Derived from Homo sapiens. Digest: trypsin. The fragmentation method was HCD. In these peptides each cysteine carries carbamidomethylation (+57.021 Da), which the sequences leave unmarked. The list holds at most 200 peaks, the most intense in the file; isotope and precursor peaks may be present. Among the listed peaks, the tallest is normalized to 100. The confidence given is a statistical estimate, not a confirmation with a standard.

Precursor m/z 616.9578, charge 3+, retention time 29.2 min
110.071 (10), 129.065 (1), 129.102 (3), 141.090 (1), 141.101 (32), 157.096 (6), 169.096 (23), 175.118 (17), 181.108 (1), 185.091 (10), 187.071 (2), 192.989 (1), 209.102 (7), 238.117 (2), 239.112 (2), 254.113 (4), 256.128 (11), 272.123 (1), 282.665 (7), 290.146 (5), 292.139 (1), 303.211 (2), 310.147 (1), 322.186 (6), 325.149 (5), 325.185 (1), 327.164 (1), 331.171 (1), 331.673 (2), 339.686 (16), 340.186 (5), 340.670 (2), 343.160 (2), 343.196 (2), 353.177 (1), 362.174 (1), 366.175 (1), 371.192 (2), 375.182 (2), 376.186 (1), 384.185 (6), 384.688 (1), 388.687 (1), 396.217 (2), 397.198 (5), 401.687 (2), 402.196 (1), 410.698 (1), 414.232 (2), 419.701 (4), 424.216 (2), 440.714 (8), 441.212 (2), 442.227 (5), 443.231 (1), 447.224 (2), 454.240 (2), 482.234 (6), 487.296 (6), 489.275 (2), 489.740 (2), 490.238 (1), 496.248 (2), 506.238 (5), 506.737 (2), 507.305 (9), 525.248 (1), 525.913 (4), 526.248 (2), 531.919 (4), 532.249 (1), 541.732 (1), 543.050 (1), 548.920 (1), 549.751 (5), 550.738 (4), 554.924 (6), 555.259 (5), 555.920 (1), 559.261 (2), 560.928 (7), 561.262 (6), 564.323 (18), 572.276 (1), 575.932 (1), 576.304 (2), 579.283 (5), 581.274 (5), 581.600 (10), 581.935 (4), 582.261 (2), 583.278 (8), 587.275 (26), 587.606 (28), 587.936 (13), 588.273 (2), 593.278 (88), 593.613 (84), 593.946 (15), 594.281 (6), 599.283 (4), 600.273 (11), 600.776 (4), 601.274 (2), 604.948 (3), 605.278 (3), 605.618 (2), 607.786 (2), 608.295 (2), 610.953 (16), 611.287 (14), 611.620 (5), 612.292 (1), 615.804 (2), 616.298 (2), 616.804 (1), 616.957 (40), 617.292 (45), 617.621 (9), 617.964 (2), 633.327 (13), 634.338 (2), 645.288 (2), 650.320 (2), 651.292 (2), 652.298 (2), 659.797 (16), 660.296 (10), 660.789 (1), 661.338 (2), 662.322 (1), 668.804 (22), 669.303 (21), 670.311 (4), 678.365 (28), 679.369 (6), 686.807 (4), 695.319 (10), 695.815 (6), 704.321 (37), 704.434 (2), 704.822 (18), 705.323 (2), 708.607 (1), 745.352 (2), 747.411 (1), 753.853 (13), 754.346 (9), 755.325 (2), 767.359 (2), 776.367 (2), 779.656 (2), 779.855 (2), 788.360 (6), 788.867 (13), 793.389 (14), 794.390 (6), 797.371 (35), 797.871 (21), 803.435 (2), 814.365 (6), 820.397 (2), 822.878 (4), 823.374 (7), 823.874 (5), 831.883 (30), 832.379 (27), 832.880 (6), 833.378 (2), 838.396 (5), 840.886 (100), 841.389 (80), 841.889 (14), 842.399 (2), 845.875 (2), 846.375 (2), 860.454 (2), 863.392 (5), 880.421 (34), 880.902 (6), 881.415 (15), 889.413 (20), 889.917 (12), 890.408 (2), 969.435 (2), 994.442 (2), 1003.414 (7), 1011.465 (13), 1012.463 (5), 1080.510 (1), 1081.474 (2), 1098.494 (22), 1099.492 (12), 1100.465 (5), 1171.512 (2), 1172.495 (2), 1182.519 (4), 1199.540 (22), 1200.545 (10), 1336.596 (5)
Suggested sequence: APSSVAHTSMSDNGGFKR [99%]
PTMs: none
Formula: C76H121N25O27S
Bond coverage: 16 of 17
Source protein: U5 small nuclear ribonucleoprotein TSSC4 (TSSC4, Q9Y5U2)
Species: Homo sapiens
Matched peaks: 110.071 imm. H, 141.101 a2+, 157.096 int. PS-CO, 169.096 b2+, 175.118 y1+, 181.108 int. AH-CO, 185.091 int. PS, 209.102 int. AH, 238.117 b3-H2O+, 239.112 int. HT, 254.113 int. PSS-H2O, 256.128 b3+, 272.123 int. PSS, 282.665 y5++, 292.139 int. AHT-H2O, 303.211 y2+, 310.147 int. AHT, 325.149 b4-H2O+, 331.171 y6-NH3++, 339.686 y6++, 340.186 y6++ iso1, 343.160 b4+, 371.192 int. PSSV, 388.687 y7-NH3++, 397.198 y7++, 410.698 b9-H2O++, 414.232 a5+, 419.701 b9++, 424.216 b5-H2O+, 440.714 y8++, 441.212 y8++ iso1, 442.227 b5+, 443.231 b5+ iso1, 506.238 y9++, 506.737 y9++ iso1, 507.305 y4+, 531.919 y15+++, 532.249 y15+++ iso1, 549.751 y10++, 560.928 y16+++, 561.262 y16+++ iso1, 564.323 y5+, 579.283 int. PSSVAH, 593.278 y17+++, 593.613 y17+++ iso1, 593.946 y17+++ iso2, 594.281 y17+++ iso3, 600.273 y11++, 600.776 y11++ iso1, 601.274 y11++ iso2, 610.953 precursor-H2O+++, 611.287 precursor-H2O+++ iso1, 611.620 precursor-H2O+++ iso2, 616.957 precursor+++, 617.292 precursor+++ iso1, 617.621 precursor+++ iso2, 650.320 b7+, 659.797 y12-H2O++, 660.296 y12-H2O++ iso1, 661.338 y6-NH3+, 668.804 y12++, 669.303 y12++ iso1, 678.365 y6+, 679.369 y6+ iso1, 695.319 y13-H2O++, 695.815 y13-H2O++ iso1, 704.321 y13++, 704.822 y13++ iso1, 705.323 y13++ iso2, 753.853 y14++, 776.367 y7-NH3+, 788.360 y15-H2O++, 793.389 y7+, 794.390 y7+ iso1, 797.371 y15++, 797.871 y15++ iso1, 820.397 b9-H2O+, 831.883 y16-H2O++, 832.379 y16-H2O++ iso1, 832.880 y16-H2O++ iso2, 833.378 y16-H2O++ iso3, 838.396 b9+, 840.886 y16++, 841.389 y16++ iso1, 841.889 y16++ iso2, 863.392 y8-NH3+, 880.421 y8+, 880.902 y17-NH3++, 889.413 y17++, 889.917 y17++ iso1, 969.435 b10+, 994.442 y9-NH3+, 1011.465 y9+, 1012.463 y9+ iso1, 1081.474 y10-NH3+, 1098.494 y10+, 1099.492 y10+ iso1, 1182.519 y11-NH3+, 1199.540 y11+, 1200.545 y11+ iso1, 1336.596 y12+